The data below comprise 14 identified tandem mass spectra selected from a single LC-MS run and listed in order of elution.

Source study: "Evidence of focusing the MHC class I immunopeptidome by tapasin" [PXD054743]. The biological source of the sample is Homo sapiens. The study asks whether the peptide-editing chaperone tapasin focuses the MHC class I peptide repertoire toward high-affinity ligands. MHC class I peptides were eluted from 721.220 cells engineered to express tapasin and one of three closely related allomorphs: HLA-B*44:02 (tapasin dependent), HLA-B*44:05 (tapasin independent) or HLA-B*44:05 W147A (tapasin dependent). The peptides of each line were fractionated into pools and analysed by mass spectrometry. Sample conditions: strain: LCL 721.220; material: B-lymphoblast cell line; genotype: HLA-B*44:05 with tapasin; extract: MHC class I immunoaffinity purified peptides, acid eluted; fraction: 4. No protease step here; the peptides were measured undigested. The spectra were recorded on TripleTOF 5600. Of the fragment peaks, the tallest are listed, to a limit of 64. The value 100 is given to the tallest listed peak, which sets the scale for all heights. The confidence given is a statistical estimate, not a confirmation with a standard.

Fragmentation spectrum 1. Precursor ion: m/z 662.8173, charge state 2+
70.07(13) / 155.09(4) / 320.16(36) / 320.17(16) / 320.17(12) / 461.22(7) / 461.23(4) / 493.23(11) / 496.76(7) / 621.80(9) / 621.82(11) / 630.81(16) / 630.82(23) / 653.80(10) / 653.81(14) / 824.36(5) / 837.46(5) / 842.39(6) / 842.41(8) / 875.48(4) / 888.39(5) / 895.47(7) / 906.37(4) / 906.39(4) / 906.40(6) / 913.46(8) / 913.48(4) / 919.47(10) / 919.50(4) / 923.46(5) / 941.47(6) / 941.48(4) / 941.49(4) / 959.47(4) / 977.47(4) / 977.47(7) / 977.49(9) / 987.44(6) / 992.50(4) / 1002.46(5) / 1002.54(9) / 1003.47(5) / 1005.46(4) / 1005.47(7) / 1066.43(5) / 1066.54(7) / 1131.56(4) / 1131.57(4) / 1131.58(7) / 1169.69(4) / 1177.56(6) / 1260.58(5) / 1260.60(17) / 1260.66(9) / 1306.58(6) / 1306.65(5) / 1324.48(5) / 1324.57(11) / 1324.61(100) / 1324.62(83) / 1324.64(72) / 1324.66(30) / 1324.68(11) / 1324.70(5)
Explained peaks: [(70.07, "immonium P"), (320.16, "y3"), (630.81, "prec-CH4SO²⁺"), (653.81, "prec-H2O²⁺"), (888.39, "b7-H2O"), (906.40, "b7"), (919.50, "y8"), (941.47, "b8-CH4SO"), (977.47, "a8"), (1002.54, "y9-CH4SO"), (1005.47, "b8"), (1066.54, "y9"), (1131.58, "y10-CH4SO"), (1177.56, "y10-H2O"), (1324.62, "prec")]
Top candidate: EEM[+15.9949]TKRDVPGF (prob. 90%)
Chemical formula: C56H89N15O20S
Calculated mass: 1323.6129 Da
Precursor error: +5.4 ppm
Taxon: Homo sapiens
Precursor neutral mass: 1323.620 Da

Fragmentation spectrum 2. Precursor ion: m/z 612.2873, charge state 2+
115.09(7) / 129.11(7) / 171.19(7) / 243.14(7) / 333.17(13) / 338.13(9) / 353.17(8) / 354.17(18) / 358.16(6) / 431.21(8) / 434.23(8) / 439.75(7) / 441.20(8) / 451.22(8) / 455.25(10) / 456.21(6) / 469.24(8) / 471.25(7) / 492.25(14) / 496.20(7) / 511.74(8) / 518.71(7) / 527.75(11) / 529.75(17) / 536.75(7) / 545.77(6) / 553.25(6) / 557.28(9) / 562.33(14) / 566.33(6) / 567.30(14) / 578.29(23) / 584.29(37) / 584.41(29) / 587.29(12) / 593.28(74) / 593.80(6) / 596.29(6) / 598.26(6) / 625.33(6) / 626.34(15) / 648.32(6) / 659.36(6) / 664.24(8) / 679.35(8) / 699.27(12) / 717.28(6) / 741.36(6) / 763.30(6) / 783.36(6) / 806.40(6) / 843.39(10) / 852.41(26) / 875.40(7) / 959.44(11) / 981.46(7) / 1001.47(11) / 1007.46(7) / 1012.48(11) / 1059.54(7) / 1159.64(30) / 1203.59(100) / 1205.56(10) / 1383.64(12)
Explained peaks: [(492.25, "y8²⁺"), (529.75, "b9²⁺"), (626.34, "y5"), (741.36, "y6"), (852.41, "y7-H2O"), (1001.47, "b8")]
Top candidate: [-17.0265]-QEIEDKM[+15.9949]KGF (prob. 90%)
Chemical formula: C53H82N12O19S
Calculated mass: 1222.5540 Da
Precursor error: +4.9 ppm
Precursor neutral mass: 1222.560 Da

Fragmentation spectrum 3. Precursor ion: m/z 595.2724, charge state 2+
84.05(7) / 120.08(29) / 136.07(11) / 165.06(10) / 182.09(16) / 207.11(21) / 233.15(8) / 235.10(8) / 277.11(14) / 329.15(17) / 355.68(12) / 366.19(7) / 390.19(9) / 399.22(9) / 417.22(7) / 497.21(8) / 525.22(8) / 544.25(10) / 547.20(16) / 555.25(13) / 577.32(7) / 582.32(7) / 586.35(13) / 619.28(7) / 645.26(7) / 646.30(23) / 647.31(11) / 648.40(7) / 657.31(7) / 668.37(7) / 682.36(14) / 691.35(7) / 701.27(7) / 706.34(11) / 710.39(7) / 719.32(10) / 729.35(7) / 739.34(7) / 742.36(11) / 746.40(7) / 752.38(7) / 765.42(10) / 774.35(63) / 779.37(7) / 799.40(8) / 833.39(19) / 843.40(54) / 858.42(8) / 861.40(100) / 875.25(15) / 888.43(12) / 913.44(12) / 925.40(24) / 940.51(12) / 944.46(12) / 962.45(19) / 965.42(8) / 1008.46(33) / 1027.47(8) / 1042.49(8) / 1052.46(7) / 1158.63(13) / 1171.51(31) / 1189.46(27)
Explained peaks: [(120.08, "immonium F"), (329.15, "y2"), (544.25, "y4"), (646.30, "b5"), (774.35, "b6"), (799.40, "y6"), (833.39, "a7"), (861.40, "b7"), (913.44, "y7"), (944.46, "b8-CH4SO"), (1008.46, "b8"), (1042.49, "y8")]
Top candidate: M[+15.9949]ENRVQSFY (prob. 99%)
Chemical formula: C51H76N14O17S
Calculated mass: 1188.5234 Da
Precursor error: +5.8 ppm
Taxon: Homo sapiens
Precursor neutral mass: 1188.530 Da

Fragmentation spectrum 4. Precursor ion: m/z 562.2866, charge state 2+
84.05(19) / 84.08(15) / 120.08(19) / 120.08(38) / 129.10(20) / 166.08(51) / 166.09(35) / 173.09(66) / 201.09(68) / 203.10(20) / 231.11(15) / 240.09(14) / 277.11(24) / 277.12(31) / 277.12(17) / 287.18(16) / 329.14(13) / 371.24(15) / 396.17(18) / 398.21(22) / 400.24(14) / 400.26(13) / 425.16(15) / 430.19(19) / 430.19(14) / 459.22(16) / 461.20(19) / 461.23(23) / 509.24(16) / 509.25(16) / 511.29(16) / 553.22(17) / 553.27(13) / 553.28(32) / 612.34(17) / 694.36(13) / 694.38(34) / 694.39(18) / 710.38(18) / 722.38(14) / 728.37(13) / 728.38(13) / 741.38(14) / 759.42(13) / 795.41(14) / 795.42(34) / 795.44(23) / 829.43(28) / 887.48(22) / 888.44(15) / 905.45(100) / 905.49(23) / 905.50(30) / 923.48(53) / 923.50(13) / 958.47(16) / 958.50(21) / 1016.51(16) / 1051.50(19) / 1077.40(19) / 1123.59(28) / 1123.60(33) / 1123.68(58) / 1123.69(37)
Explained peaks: [(120.08, "immonium F"), (166.09, "y1"), (173.09, "a2"), (201.09, "b2"), (277.12, "y2-H2O"), (329.14, "b3"), (396.17, "y3"), (398.21, "y7²⁺"), (430.19, "b4"), (509.25, "y4"), (553.28, "prec-H2O²⁺"), (694.38, "y6"), (710.38, "b7-H2O"), (728.38, "b7"), (795.42, "y7"), (829.43, "b8"), (905.49, "y8-H2O"), (923.48, "y8"), (958.50, "b9")]
Top candidate: AEQTGKLTEF (prob. 99%)
Chemical formula: C49H78N12O18
Calculated mass: 1122.5557 Da
Precursor error: +2.6 ppm
Taxon: Homo sapiens
Precursor neutral mass: 1122.559 Da

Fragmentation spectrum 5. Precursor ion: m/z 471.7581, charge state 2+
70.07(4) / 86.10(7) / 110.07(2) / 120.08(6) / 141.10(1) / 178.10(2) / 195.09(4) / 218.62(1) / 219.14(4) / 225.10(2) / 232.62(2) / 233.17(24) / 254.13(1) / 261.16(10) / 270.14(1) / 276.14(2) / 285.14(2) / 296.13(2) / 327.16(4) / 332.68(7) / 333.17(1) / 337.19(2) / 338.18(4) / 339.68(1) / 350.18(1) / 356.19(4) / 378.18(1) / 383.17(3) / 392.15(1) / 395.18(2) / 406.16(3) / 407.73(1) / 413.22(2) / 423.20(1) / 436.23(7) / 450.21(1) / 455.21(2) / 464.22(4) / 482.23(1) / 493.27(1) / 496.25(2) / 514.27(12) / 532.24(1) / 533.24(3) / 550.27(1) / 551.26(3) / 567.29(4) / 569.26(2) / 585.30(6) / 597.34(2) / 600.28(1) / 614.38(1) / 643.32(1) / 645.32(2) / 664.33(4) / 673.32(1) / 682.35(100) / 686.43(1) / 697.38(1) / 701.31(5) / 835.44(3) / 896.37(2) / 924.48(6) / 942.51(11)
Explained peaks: [(70.07, "immonium P"), (86.10, "immonium L/I"), (110.07, "immonium H"), (120.08, "immonium F"), (195.09, "internal GH"), (225.10, "internal HS"), (233.17, "a2"), (261.16, "b2"), (332.68, "y7-H2O²⁺"), (338.18, "y3-H2O"), (356.19, "y3"), (383.17, "internal TGHS"), (464.22, "internal PATGH"), (496.25, "y5-H2O"), (514.27, "y5"), (551.26, "internal PATGHS"), (567.29, "y6-H2O"), (585.30, "y6"), (664.33, "y7-H2O"), (682.35, "y7"), (942.51, "prec")]
Top candidate: FIPATGHSL (prob. 98%)
Chemical formula: C44H67N11O12
Calculated mass: 941.4971 Da
Precursor error: +4.9 ppm
Taxon: Homo sapiens
Precursor neutral mass: 941.502 Da

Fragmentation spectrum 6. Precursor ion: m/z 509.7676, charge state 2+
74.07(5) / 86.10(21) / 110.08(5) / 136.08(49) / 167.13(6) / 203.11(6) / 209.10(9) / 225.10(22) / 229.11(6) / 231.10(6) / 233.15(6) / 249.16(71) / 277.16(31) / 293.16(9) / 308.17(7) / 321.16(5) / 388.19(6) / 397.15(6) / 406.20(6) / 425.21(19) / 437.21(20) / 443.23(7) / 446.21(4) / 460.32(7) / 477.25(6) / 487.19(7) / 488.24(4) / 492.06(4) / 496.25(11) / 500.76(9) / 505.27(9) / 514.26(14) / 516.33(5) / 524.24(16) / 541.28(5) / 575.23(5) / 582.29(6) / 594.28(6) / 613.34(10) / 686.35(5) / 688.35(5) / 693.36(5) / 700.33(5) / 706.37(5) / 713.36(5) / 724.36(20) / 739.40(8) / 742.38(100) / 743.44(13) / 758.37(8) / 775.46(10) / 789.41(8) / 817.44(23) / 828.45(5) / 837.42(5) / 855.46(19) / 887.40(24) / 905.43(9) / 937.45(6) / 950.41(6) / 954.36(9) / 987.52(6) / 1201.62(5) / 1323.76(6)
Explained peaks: [(136.08, "immonium Y"), (209.10, "internal AH"), (225.10, "internal HS"), (249.16, "a2"), (277.16, "b2"), (388.19, "b3-H2O"), (406.20, "b3"), (425.21, "y4-H2O"), (437.21, "internal EVAH"), (443.23, "y4"), (496.25, "y5-H2O"), (505.27, "b4"), (514.26, "y5"), (613.34, "y6"), (713.36, "b6"), (724.36, "y7-H2O"), (742.38, "y7"), (855.46, "y8")]
Top candidate: YIEVAHSSL (prob. 99%)
Chemical formula: C46H71N11O15
Calculated mass: 1017.5131 Da
Precursor error: +7.4 ppm
Taxon: Homo sapiens
Precursor neutral mass: 1017.521 Da

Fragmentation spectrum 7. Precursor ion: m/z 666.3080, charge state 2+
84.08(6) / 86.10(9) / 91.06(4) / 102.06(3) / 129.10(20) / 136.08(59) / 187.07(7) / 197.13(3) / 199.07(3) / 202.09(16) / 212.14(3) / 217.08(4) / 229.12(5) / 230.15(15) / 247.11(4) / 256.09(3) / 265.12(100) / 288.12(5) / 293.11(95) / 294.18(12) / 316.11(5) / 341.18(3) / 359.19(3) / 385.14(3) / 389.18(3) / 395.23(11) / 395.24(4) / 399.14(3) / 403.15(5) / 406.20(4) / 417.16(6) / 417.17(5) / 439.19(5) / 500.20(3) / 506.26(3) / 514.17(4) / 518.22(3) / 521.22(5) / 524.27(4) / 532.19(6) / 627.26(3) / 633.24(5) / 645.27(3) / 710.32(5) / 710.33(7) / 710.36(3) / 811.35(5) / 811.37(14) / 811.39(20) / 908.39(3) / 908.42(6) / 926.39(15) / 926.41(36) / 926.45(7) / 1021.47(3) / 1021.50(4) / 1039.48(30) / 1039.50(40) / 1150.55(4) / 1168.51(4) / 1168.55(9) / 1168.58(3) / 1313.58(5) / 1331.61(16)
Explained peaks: [(84.08, "immonium K-NH3"), (86.10, "immonium L/I"), (136.08, "immonium Y"), (187.07, "internal GE"), (199.07, "internal DT-H2O"), (212.14, "internal TK-H2O"), (217.08, "internal DT"), (229.12, "internal ID"), (230.15, "internal TK"), (265.12, "a2"), (288.12, "internal TGE"), (293.11, "b2"), (294.18, "y2"), (316.11, "internal GEE"), (341.18, "internal ETK-H2O"), (359.19, "internal ETK"), (395.23, "y3"), (403.15, "internal DTGE"), (406.20, "b3"), (506.26, "y4-H2O"), (521.22, "b4"), (524.27, "y4"), (710.33, "y6"), (811.39, "y7"), (926.41, "y8"), (1039.50, "y9"), (1168.55, "y10"), (1331.61, "prec")]
Top candidate: YEIDTGEETKF (prob. 99%)
Chemical formula: C59H86N12O23
Calculated mass: 1330.5929 Da
Precursor error: +6.4 ppm
Taxon: Homo sapiens
Precursor neutral mass: 1330.601 Da

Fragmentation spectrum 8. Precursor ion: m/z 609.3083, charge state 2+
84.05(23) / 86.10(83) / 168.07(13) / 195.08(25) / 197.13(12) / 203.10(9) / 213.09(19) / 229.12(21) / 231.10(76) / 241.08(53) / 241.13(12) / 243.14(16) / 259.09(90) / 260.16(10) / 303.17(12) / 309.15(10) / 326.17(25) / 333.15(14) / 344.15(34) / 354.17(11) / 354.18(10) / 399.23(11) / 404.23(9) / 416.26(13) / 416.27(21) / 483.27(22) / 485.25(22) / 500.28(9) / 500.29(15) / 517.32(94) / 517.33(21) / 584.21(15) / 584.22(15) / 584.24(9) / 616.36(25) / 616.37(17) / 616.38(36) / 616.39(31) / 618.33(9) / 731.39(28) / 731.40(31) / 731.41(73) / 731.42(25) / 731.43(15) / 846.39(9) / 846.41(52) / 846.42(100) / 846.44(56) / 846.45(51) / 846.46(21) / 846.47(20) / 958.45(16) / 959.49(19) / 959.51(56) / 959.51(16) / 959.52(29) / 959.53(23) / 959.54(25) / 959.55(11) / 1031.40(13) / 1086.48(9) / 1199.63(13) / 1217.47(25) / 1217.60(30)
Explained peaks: [(84.05, "immonium E-H2O"), (86.10, "immonium L/I"), (231.10, "a2"), (241.08, "b2-H2O"), (259.09, "b2"), (260.16, "y2"), (344.15, "internal IDD"), (354.17, "b3-H2O"), (399.23, "y3-NH3"), (416.26, "y3"), (500.29, "y4-NH3"), (517.32, "y4"), (584.22, "b5-H2O"), (616.38, "y5"), (731.41, "y6"), (846.44, "y7"), (958.45, "b8"), (959.51, "y8"), (1086.48, "b9"), (1217.60, "prec")]
Top candidate: EEIDDVTRQL (prob. 99%)
Chemical formula: C50H84N14O21
Calculated mass: 1216.5935 Da
Precursor error: +7.0 ppm
Taxon: Homo sapiens
Precursor neutral mass: 1216.602 Da

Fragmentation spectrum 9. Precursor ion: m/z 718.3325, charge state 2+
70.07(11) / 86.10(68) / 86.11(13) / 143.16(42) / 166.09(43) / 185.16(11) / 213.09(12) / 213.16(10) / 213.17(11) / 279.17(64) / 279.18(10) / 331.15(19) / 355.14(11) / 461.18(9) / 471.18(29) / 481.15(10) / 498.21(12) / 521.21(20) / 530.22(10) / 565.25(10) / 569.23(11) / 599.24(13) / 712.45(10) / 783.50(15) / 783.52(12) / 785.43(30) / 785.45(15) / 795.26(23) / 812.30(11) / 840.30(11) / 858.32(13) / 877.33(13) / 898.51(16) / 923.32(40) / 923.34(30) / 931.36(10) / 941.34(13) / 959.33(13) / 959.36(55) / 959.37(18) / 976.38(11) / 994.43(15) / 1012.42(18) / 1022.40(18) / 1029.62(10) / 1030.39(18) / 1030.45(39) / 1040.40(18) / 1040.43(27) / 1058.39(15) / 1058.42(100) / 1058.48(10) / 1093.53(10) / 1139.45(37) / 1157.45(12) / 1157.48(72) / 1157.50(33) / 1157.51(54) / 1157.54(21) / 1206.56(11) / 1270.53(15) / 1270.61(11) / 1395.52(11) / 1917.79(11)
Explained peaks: [(86.10, "immonium L/I"), (166.09, "y1"), (279.17, "y2"), (471.18, "b8-H2O²⁺"), (521.21, "b9-NH3²⁺"), (840.30, "b7-H2O"), (858.32, "b7"), (941.34, "b8-H2O"), (959.36, "b8"), (994.43, "b9-CH4SO"), (1040.40, "b9-H2O"), (1058.42, "b9"), (1157.50, "b10"), (1270.61, "b11")]
Top candidate: EENSM[+15.9949]HNTVVLF (prob. 90%)
Chemical formula: C61H94N16O22S
Calculated mass: 1434.6449 Da
Precursor error: +3.8 ppm
Taxon: Homo sapiens
Precursor neutral mass: 1434.650 Da

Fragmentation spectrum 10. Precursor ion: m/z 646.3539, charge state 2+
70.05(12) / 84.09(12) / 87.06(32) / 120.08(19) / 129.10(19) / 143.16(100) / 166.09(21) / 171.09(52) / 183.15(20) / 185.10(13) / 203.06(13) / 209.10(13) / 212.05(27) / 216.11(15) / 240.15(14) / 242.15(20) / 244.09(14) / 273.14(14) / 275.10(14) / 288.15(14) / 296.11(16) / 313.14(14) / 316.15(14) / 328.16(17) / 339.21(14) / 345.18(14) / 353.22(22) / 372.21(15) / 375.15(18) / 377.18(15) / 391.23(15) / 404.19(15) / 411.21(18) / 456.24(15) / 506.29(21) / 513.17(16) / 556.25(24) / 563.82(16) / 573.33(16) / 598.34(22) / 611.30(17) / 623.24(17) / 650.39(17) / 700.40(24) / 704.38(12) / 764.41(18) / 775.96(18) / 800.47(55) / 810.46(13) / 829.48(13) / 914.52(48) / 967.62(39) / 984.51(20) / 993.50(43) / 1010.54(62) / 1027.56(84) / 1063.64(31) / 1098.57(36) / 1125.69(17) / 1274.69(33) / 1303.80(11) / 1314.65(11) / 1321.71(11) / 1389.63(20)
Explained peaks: [(120.08, "immonium F"), (166.09, "y1"), (353.22, "b3-H2O"), (391.23, "b7-H2O²⁺"), (700.40, "b6"), (1027.56, "b9")]
Top candidate: KELLDTVNNVF (prob. 90%)
Chemical formula: C58H94N14O19
Calculated mass: 1290.6820 Da
Precursor error: +8.7 ppm
Taxon: Homo sapiens
Precursor neutral mass: 1290.693 Da

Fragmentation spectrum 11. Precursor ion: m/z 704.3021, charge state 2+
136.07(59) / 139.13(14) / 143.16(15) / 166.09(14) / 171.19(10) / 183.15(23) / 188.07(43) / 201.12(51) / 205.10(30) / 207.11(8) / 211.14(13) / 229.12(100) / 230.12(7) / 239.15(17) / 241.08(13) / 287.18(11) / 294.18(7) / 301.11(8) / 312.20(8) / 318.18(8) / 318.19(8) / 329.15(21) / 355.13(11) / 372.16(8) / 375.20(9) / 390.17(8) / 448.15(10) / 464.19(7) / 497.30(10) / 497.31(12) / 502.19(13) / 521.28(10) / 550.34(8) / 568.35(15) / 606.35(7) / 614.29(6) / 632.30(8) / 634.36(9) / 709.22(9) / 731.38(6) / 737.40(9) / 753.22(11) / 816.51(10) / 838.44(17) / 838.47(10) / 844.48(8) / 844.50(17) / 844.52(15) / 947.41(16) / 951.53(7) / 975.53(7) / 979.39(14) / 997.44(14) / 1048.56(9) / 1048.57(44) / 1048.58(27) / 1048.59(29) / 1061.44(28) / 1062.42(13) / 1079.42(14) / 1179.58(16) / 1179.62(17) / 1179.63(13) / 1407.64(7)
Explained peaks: [(136.07, "immonium Y"), (166.09, "y1"), (230.12, "a2"), (241.08, "b2-NH3"), (329.15, "y2"), (355.13, "b3-NH3"), (372.16, "b3"), (502.19, "b4-NH3"), (614.29, "b5-H2O"), (632.30, "b5"), (1061.44, "b9-H2O"), (1062.42, "b9-NH3")]
Top candidate: QENFLM[+15.9949]DNAYF (prob. 90%)
Chemical formula: C63H86N14O21S
Calculated mass: 1406.5813 Da
Precursor error: +5.9 ppm
Taxon: Homo sapiens
Precursor neutral mass: 1406.590 Da
Probably mixed in: VEMPLTGKAYLW, charge 2, m/z 704.37; its peaks: y1 205.10, b2 229.12, y6 737.40, y7 838.44, y8 951.53, y9 1048.58, y10 1179.62

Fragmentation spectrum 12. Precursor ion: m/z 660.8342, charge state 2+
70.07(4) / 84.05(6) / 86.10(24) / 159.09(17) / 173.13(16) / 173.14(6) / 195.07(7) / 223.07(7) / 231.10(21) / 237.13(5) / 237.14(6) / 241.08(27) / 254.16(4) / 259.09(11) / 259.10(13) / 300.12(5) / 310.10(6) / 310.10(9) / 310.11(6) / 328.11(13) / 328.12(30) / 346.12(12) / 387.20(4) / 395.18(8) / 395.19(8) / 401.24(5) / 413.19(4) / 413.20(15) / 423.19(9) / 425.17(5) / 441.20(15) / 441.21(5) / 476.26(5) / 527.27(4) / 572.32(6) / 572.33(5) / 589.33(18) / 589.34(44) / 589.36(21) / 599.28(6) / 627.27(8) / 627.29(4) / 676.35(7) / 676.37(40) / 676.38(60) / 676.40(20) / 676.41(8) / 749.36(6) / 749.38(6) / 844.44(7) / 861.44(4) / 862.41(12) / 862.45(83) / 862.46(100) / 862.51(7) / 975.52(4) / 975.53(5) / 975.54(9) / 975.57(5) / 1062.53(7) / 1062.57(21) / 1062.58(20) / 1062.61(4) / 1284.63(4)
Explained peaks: [(70.07, "immonium P"), (86.10, "immonium L/I"), (159.09, "immonium W"), (231.10, "a2"), (241.08, "b2-H2O"), (259.09, "b2"), (328.12, "b3-H2O"), (346.12, "b3"), (387.20, "internal SIW"), (441.20, "b4-H2O"), (527.27, "internal WSPR"), (572.32, "y5-NH3"), (589.34, "y5"), (627.27, "b5-H2O"), (676.38, "y6"), (844.44, "y7-H2O"), (862.46, "y7"), (975.54, "y8"), (1062.57, "y9")]
Top candidate: EESIWSPRFGL (prob. 99%)
Chemical formula: C61H89N15O18
Calculated mass: 1319.6510 Da
Precursor error: +2.2 ppm
Taxon: Homo sapiens
Precursor neutral mass: 1319.654 Da

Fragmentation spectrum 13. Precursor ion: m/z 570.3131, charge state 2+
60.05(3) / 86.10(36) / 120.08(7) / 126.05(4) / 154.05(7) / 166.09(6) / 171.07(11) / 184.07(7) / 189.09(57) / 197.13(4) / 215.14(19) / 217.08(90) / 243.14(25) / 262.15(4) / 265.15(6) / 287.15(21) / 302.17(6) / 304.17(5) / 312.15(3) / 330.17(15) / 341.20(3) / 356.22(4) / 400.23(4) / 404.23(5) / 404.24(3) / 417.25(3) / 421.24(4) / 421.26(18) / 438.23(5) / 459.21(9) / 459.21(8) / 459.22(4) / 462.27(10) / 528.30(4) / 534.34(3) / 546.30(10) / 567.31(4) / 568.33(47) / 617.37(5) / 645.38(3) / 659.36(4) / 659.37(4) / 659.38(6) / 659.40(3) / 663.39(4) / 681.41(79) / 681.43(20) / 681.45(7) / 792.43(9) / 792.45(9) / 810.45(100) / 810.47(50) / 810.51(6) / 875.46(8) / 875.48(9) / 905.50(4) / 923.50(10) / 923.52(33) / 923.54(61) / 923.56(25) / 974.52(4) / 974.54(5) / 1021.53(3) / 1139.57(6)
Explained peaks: [(86.10, "immonium L/I"), (120.08, "immonium F"), (166.09, "y1"), (189.09, "a2"), (215.14, "internal EI-CO"), (217.08, "b2"), (243.14, "internal EI"), (265.15, "y2"), (302.17, "a3"), (304.17, "internal FR"), (312.15, "b3-H2O"), (330.17, "b3"), (341.20, "y5²⁺"), (356.22, "internal IEL"), (404.23, "y3-NH3"), (421.26, "y3"), (438.23, "b7²⁺"), (459.21, "b4"), (462.27, "y7²⁺"), (546.30, "internal ELFR"), (568.33, "y4"), (681.41, "y5"), (792.43, "y6-H2O"), (810.45, "y6"), (875.46, "b7"), (923.54, "y7"), (974.54, "b8")]
Top candidate: SEIELFRVF (prob. 99%)
Chemical formula: C54H82N12O15
Calculated mass: 1138.6023 Da
Precursor error: +8.2 ppm
Taxon: Homo sapiens
Precursor neutral mass: 1138.612 Da

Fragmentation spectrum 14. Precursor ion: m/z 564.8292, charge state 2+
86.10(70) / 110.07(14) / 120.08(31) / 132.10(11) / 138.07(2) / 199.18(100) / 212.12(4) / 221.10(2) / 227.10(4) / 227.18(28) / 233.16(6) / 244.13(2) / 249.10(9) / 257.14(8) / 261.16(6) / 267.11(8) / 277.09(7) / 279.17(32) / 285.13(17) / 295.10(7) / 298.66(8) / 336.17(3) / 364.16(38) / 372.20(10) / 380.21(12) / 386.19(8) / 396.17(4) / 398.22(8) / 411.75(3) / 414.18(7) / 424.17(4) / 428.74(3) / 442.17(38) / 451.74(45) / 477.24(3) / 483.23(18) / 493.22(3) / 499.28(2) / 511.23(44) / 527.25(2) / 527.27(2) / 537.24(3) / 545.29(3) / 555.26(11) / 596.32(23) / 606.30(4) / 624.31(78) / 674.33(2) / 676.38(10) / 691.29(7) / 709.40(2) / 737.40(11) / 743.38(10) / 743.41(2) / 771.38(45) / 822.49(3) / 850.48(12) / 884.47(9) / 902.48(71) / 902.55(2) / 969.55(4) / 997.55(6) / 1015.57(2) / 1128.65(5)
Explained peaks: [(86.10, "immonium L/I"), (110.07, "immonium H"), (120.08, "immonium F"), (132.10, "y1"), (199.18, "a2"), (227.10, "internal PE"), (227.18, "b2"), (249.10, "internal EH-H2O"), (257.14, "internal HF-CO"), (261.16, "y2-H2O"), (267.11, "internal EH"), (279.17, "y2"), (285.13, "internal HF"), (364.16, "internal PEH"), (396.17, "internal EHF-H2O"), (398.22, "internal HFL"), (414.18, "internal EHF"), (451.74, "y7²⁺"), (499.28, "b8²⁺"), (511.23, "internal PEHF"), (545.29, "internal HFLF"), (624.31, "internal PEHFL"), (676.38, "y5"), (709.40, "a6"), (737.40, "b6"), (771.38, "internal PEHFLF"), (822.49, "a7"), (850.48, "b7"), (884.47, "y7-H2O"), (902.48, "y7"), (997.55, "b8"), (1128.65, "prec")]
Top candidate: LLPEHFLFL (prob. 99%)
Chemical formula: C58H85N11O12
Calculated mass: 1127.6379 Da
Precursor error: +5.2 ppm
Taxon: Homo sapiens
Precursor neutral mass: 1127.644 Da